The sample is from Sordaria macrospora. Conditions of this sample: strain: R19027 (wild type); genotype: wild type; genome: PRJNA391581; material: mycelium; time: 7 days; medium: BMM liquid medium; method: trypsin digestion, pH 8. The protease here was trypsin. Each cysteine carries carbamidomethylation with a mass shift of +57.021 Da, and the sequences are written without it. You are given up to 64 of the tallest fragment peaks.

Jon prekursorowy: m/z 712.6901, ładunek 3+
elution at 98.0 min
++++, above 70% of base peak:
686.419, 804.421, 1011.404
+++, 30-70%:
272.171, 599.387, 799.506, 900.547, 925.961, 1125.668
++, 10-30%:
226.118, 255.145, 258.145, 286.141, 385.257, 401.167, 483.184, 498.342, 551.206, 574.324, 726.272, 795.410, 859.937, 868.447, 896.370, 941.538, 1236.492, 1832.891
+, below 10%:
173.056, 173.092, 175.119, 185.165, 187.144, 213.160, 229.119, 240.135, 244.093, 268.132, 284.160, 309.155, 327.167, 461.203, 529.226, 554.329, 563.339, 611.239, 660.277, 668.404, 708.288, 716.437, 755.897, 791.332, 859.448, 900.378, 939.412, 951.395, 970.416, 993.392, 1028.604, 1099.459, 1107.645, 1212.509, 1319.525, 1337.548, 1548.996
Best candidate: DGIDQPTFDPQTLSTLIPR plus a sodium ion in place of a proton (+21.982 Da), site not determined
How sure: 0.90
Protein's organism: Sordaria macrospora | Neutral mass: 2135.048 Da
Labelled peaks:
* 686.419 = y6
* 804.421 = y14++
* 1011.404 = b9
* 900.547 = y8
* 925.961 = y16++
* 799.506 = y7
* 1125.668 = y10
* 272.171 = y2
* 599.387 = y5
* 498.342 = y4
* 226.118 = int. QP
* 385.257 = y3
* 286.141 = b3
* 795.410 = y14-H2O++
* 401.167 = b4
* 868.447 = y15++
* 1236.492 = b11
* 255.145 = y2-NH3
* 483.184 = int. PTFD(+21.98)
* 1832.891 = y16-H2O
* 859.937 = y15-NH3++
* 258.145 = a3
* 309.155 = int. QPT-H2O
* 175.119 = y1
* 993.392 = b9-H2O
* 859.448 = y15-H2O++
* 755.897 = y13++
* 668.404 = y6-H2O
* 529.226 = b5
* 244.093 = int. DQ
* 1107.645 = y10-H2O
* 327.167 = int. QPT
* 1337.548 = b12
* 554.329 = y10-H2O++
* 563.339 = y10++
* 229.119 = int. ID
* 1028.604 = y9
* 173.056 = b2
* 268.132 = b3-H2O